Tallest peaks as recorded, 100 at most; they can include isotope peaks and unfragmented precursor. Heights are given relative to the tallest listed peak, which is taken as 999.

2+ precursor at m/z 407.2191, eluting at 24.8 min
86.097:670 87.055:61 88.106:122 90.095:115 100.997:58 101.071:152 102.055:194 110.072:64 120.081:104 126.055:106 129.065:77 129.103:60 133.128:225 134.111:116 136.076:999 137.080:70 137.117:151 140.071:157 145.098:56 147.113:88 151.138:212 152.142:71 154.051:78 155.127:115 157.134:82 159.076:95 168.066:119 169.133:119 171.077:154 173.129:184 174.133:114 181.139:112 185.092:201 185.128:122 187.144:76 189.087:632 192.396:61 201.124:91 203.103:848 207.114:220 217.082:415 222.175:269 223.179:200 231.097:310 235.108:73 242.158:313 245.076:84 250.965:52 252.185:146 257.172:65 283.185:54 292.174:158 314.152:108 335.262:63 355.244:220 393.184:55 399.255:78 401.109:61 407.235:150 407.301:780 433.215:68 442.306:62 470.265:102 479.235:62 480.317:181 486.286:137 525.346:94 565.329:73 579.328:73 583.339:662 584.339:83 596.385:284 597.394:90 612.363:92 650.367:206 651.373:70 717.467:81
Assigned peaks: 151.14 y1 +K[+4.0251], 252.19 y2 +T, 399.26 y3 +F, 486.29 y4 +S, 583.34 y5 +P, 292.17 y5²⁺, 231.10 b2 +TE, 133.13 y1-H2O, 134.11 y1-NH3, 565.33 y5-H2O, 203.10 a2, 102.06 E immonium, 120.08 F immonium, 584.34 y5 M+1
Ranking:
1. TEPSFTK[+4.0251] | 99%
PTMs: a SILAC label on K7 | Monoisotopic mass: 812.4218 Da | Mass error: +2.3 ppm | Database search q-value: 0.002 | From protein: DnaJ homolog subfamily C member 16 (DNAJC16, Q9Y2G8) | Species: Homo sapiens | Observed mass: 812.424 Da | Residues the ladder does not order: T1-E2

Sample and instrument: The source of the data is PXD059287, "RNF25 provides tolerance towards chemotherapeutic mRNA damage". Biological source: Homo sapiens. Conditions of this sample: strain: HAP1; material: cells; dose: 5 µM; time: 4 hours; extract: diGly (ubiquitin remnant) peptide enrichment. Proteolysis: trypsin. Instrument = Q Exactive Plus; fragmentation = HCD.